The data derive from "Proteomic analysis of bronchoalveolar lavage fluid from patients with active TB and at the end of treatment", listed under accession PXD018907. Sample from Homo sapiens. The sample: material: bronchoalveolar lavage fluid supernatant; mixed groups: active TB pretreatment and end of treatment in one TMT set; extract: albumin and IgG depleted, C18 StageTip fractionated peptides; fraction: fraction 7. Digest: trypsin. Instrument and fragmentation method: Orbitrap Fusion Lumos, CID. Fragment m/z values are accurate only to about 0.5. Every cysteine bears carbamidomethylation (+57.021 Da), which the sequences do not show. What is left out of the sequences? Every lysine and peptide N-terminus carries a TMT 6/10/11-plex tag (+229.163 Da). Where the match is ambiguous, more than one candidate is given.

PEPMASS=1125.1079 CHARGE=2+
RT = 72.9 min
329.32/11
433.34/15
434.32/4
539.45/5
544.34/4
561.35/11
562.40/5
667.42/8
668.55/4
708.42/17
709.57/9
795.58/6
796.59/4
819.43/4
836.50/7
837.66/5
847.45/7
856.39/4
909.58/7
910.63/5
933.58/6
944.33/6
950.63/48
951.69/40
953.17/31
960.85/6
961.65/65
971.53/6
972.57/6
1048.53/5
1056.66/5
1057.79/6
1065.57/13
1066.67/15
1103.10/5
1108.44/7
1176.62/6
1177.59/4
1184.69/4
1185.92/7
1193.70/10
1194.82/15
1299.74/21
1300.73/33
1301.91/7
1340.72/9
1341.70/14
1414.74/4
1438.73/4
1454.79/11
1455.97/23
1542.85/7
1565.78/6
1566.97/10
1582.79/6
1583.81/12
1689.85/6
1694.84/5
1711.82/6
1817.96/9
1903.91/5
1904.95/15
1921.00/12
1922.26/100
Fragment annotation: b1 at 329.32; y2 at 433.34; y2 isotope at 434.32; b3 at 539.45; y3-NH3 at 544.34; y3 at 561.35; y3 isotope at 562.40; b4 at 667.42; b4 isotope at 668.55; y4 at 708.42; y4 isotope at 709.57; b5 at 795.58; b5 isotope at 796.59; y5-NH3 at 819.43; y5 at 836.50; b6 at 909.58; b6 isotope at 910.63; y6-NH3 at 933.58; y6 at 950.63; y7-NH3 at 1048.53; b7 at 1056.66; y7 at 1065.57; y8-NH3 at 1176.62; y8-NH3 isotope at 1177.59; b8 at 1184.69; y8 at 1193.70; b9 at 1299.74; y9 at 1340.72; y10 at 1454.79; y11-NH3 at 1565.78; y11 at 1582.79; y14-NH3 at 1903.91; y14 at 1921.00
Proposed peptide: VPLQQNFQDNQFQGK (confident)
Mods: only the fixed ones
Elemental formula: C95[13C]8H159N25[15N]2O29
Precursor mass error: +0.3 ppm
Cleavages seen: 12 of 14
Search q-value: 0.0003
Species: Homo sapiens
Order taken from the database: P2-L3, G14-K15